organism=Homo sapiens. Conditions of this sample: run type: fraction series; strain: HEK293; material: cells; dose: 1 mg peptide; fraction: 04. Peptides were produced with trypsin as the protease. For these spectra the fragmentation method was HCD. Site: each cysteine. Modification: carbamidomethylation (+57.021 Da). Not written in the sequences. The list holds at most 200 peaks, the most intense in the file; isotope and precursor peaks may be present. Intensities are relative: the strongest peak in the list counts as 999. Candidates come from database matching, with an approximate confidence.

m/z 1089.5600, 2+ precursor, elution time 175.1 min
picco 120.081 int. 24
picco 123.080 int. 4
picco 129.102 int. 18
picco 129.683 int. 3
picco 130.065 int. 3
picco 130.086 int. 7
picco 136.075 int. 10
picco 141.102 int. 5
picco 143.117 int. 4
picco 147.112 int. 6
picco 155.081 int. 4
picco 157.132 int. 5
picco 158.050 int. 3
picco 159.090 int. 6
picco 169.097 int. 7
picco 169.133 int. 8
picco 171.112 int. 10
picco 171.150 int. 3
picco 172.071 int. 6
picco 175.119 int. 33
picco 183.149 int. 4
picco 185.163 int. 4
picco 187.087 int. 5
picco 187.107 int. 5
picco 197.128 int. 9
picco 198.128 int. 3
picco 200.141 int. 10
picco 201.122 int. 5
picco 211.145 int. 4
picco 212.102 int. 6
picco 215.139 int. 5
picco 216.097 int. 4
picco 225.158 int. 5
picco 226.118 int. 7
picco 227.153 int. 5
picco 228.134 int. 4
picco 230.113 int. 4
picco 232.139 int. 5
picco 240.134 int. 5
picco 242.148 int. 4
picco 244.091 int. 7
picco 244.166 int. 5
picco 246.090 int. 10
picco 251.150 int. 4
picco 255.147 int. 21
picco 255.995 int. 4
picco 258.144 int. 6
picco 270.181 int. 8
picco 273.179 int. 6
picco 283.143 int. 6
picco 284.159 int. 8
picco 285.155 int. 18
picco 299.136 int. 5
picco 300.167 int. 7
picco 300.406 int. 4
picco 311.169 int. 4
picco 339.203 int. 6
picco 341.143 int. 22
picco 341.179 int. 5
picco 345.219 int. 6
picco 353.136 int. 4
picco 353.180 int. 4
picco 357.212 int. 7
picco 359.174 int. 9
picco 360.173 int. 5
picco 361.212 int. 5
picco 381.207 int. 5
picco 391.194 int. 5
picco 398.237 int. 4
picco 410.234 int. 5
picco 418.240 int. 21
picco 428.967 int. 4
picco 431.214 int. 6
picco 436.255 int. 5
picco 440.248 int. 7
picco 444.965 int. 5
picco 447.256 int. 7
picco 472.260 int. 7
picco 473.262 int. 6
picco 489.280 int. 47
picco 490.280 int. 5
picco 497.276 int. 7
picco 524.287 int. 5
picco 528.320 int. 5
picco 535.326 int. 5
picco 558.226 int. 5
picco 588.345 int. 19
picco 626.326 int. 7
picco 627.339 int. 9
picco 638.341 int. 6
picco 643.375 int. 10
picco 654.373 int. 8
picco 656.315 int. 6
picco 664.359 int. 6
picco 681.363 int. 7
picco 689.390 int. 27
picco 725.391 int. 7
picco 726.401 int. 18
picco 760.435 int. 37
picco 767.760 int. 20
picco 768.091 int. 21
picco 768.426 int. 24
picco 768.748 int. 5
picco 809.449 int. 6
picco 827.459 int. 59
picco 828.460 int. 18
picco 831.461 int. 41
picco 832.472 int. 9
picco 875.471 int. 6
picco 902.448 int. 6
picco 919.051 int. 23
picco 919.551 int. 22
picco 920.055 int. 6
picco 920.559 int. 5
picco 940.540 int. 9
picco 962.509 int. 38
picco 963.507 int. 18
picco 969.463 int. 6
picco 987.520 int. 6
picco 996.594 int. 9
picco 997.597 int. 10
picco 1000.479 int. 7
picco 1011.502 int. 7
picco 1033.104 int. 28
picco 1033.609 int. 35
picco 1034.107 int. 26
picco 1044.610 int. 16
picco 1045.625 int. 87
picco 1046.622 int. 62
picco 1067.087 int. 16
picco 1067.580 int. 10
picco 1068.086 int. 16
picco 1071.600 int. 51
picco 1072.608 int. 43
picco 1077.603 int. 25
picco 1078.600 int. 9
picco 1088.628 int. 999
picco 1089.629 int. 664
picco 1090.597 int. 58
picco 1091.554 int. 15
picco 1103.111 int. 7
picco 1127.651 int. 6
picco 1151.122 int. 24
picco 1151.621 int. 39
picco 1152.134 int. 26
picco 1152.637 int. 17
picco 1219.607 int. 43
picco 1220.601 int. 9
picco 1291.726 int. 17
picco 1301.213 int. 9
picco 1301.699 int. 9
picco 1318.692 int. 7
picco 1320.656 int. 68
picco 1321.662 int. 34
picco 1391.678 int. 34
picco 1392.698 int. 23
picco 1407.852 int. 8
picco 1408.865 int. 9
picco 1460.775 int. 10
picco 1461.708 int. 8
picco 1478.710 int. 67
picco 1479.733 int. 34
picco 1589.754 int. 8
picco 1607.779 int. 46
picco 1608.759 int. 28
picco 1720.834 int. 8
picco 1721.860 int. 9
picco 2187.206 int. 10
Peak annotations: y1 +R (175.12); y4 +GSV (418.24); y5 +A (489.28); y6 +V (588.35); y7 +T (689.39); y8 +A (760.44); y9 +A (831.46); y10 +M (962.51); y12 +EQ (1219.61); y13 +T (1320.66); y14 +A (1391.68); y15 +S (1478.71); b2 +GL (171.11); b3 +V (270.18); b4 +S (357.21); y15-17 (1461.71); y18-17^2 (902.45); b4-18 (339.20); b5-18 (440.25); b8-18 (768.43); a2 (143.12); AGS internal (216.10); VAG internal (228.13); y5 iso1 (490.28); y10 iso1 (963.51); y12 iso1 (1220.60); y13 iso1 (1321.66)
Putative peptide: GLVSTLQSATEQMAATVAGSVR via the M+1 peak (prob. 0.85) or GLVSTLQ(+0.98)SATEQMAATVAGSVR (prob. 0.05)
The extra dalton could be deamidation or an isotope peak.
Cleavages seen: 15 of 21
Protein match: Enhancer of mRNA-decapping protein 4 (EDC4, Q6P2E9)
Position in protein: 1176-1197
Order taken from the database: G1-L2, T5-Q7, E11-Q12, G19-V21